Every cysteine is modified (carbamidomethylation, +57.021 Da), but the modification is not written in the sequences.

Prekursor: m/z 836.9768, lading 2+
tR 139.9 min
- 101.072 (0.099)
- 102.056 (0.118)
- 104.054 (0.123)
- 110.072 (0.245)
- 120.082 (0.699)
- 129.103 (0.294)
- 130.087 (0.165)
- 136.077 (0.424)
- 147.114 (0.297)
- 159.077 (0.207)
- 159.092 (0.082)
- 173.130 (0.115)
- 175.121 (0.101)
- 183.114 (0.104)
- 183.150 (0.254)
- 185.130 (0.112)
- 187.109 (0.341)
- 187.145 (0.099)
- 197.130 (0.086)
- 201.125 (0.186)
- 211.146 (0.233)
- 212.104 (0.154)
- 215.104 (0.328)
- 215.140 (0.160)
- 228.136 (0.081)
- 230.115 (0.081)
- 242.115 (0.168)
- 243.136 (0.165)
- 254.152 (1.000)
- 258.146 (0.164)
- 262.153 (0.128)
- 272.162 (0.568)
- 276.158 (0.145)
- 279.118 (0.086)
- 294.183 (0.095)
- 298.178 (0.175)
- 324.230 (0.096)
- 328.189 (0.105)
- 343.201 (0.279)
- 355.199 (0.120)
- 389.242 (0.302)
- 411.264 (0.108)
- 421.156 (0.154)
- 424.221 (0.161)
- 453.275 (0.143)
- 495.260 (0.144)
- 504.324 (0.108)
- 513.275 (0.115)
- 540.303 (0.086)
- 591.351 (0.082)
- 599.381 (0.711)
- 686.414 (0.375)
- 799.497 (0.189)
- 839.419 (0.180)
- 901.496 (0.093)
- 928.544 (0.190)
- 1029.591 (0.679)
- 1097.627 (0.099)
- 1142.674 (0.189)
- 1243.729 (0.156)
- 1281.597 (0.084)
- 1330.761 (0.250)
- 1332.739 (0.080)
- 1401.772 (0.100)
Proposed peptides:
- ASLASTITELSPILEK 99%
Modifications: none
Elemental formula: C74H129N17O26
Bonds covered: 13 of 15
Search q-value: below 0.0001
Source protein: Protein phosphatase 2A structural subunit (TPD3, Q5ADN1)
Protein's organism: Candida albicans
Precursor neutral mass: 1671.939 Da
Residues the ladder does not order: A1-S2, P12-I13
What each peak is: 147.114 [y1 +K], 276.158 [y2 +E], 389.242 [y3 +L], 599.381 [y5 +PI], 686.414 [y6 +S], 799.497 [y7 +L], 928.544 [y8 +E], 1029.591 [y9 +T], 1142.674 [y10 +I], 1243.729 [y11 +T], 1330.761 [y12 +S], 159.077 [b2 +AS], 272.162 [b3 +L], 343.201 [b4 +A], 129.103 [y1-H2O], 130.087 [y1-NH3], 258.146 [y2-H2O], 254.152 [b3-H2O], 513.275 [b6-H2O], 173.130 [internal SL-CO], 183.114 [internal SL-H2O], 183.150 [internal PI-CO], 185.130 [internal LA], 187.145 [internal TI-CO], 197.130 [internal TI-H2O], 201.125 [internal SL], 211.146 [internal PI], 215.140 [internal TI], 243.136 [internal EL], 298.178 [internal LSP], 324.230 [internal PIL], 411.264 [internal LSPI], 453.275 [internal PILE], 102.056 [immonium E]

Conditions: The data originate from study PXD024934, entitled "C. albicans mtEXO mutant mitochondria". Origin (species): Candida albicans. Protein digestion was performed with trypsin. The measurements used LTQ Orbitrap Elite as the mass spectrometer and HCD for fragmentation.